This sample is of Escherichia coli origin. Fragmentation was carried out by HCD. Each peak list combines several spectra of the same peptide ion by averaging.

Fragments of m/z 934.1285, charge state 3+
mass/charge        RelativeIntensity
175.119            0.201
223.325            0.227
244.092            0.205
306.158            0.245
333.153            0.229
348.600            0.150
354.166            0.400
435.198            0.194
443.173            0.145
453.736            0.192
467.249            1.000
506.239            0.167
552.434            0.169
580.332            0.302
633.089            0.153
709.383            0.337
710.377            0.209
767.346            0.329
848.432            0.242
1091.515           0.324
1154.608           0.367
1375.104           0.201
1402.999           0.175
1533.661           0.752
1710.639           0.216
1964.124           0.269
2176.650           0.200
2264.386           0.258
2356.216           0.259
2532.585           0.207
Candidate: E[-18.0106]LELLELFNALPESEQDTQLAEMR, 0.99
Mods: cyclisation to pyroglutamate on E1 | Theoretical neutral mass: 2799.3637 Da | Share of listed intensity explained: 59% | Bonds covered: 12 of 23 | From protein: HTH-type transcriptional regulator DicA (dicA, P06966) | Residues: 89-112 | Taxon: Escherichia coli | Order taken from the database: E1-E3, L7-A10, P12-E15, Q16-D17, T18-L20
Annotation: y1 at 175.119, int. QD at 244.092, y2 at 306.158, int. FNA at 333.153, b3 at 354.166, y3 at 435.198, int. PESE at 443.173, b4 at 467.249, y4 at 506.239, b5 at 580.332, b6 at 709.383, b6 isotope at 710.377, y13++ at 767.346, y7 at 848.432, y9 at 1091.515, b10 at 1154.608